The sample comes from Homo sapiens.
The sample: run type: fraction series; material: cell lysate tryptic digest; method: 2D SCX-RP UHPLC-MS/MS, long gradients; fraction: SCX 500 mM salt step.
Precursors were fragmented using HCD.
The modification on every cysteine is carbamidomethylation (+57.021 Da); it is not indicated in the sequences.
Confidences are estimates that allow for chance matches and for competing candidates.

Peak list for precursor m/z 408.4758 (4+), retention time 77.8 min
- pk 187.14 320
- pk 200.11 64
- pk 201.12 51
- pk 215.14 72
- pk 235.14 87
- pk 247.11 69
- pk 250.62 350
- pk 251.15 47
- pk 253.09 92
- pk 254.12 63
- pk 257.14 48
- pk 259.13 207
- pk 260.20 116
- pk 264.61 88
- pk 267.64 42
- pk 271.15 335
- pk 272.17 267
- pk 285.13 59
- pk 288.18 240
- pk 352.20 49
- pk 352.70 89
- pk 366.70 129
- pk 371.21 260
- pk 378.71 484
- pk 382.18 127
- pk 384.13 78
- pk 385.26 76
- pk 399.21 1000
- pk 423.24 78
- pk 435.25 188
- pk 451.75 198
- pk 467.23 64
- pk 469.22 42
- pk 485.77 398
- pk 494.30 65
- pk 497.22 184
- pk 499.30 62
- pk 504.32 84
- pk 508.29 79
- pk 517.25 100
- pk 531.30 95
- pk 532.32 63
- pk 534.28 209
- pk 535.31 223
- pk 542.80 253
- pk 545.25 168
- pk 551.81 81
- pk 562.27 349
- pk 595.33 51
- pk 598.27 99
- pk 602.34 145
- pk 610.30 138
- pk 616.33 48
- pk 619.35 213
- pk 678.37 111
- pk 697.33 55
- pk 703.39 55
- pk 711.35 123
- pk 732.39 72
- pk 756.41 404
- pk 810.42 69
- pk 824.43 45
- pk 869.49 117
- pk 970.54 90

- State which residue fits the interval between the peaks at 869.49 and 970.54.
  Gap of 101.05 observed, consistent with residue mass 101.05 for threonine (T).

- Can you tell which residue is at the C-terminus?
  Residue: lysine (K).

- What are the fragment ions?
    260.20 y2+
  187.14 y3++
  504.32 y4+
  619.35 y5+
  756.41 y6+
  378.71 y6++
  869.49 y7+
  435.25 y7++
  970.54 y8+
  485.77 y8++
  535.31 y9++
  271.15 b2+
  399.21 b3+
  200.11 b3++
  562.27 b4+
  254.12 b2-NH3+
  382.18 b3-NH3+
  545.25 b4-NH3+
  371.21 a3+
  534.28 a4+
  201.12 internal VT
  215.14 internal TL
  251.15 internal LH
  253.09 internal HD
  352.20 internal TLH
  384.13 internal HDM
  467.23 internal TLHD
  497.22 internal LHDM

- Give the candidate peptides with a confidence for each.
  RNQYVTLHDMILK
Est. probability: 99%
Next best: -